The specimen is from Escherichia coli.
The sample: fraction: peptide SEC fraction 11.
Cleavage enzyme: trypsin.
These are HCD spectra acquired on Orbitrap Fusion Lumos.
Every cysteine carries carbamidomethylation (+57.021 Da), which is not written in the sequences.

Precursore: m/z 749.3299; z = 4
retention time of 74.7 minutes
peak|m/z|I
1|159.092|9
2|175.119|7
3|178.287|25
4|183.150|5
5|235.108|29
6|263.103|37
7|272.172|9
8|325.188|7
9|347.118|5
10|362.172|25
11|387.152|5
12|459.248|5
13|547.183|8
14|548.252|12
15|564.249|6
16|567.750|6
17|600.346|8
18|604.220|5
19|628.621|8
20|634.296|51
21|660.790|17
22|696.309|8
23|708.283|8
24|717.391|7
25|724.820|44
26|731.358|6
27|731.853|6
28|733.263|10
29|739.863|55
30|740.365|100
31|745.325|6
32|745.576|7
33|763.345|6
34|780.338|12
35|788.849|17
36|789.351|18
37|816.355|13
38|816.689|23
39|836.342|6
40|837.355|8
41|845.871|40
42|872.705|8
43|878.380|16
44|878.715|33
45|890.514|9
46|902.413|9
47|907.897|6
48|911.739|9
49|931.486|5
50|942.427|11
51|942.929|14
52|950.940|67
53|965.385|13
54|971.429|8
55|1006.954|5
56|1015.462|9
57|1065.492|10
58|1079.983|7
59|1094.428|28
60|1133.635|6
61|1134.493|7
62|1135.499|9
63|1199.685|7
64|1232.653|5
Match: DFVWCQEEPLNQGAWYCSQHHFR, 99%
Molecular formula: C134H180N38O38S2
Precursor mass error: +4.8 ppm
Explained intensity: 68%
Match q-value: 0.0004
Protein: 2-oxoglutarate dehydrogenase E1 component (sucA, P0AFG5)
Protein positions: 868-890
Neutral mass: 2993.290 Da
Residues the ladder does not order: D1-F2, C17-H20, H21-F22
Annotation: 950.940 is y15^2+ | 634.296 is y15^3+ | 724.820 is y11^2+ | 845.871 is y13^2+ | 263.103 is b2 | 878.715 is y20^3+ 13C | 235.108 is a2 | 1094.428 is b8 | 362.172 is b3 | 816.689 is y19^3+ 13C | 789.351 is y12^2+ 13C | 788.849 is y12^2+ | 660.790 is y9^2+ | 878.380 is y20^3+ | 942.929 is y15-NH3^2+ 13C | 816.355 is y19^3+ | 965.385 is b7 | 780.338 is y12-NH3^2+ | 548.252 is b4 | 942.427 is y15-NH3^2+ | 902.413 is y14^2+ | 1135.499 is y18-NH3^2+ | 159.092 is imm(W) | 1015.462 is y16^2+ | 547.183 is int(CQEE) | 696.309 is y10^2+ | 708.283 is b5 | 971.429 is y7 | 837.355 is y13-NH3^2+ | 1134.493 is y8 | 1079.983 is y17^2+ | 175.119 is y1 | 325.188 is int(PLN) | 567.750 is y8^2+ | 836.342 is b6 | 564.249 is y13^3+ | 459.248 is y3 | 347.118 is int(WC) | 604.220 is int(WCQE) | 1006.954 is y16-NH3^2+ | 387.152 is int(QEE)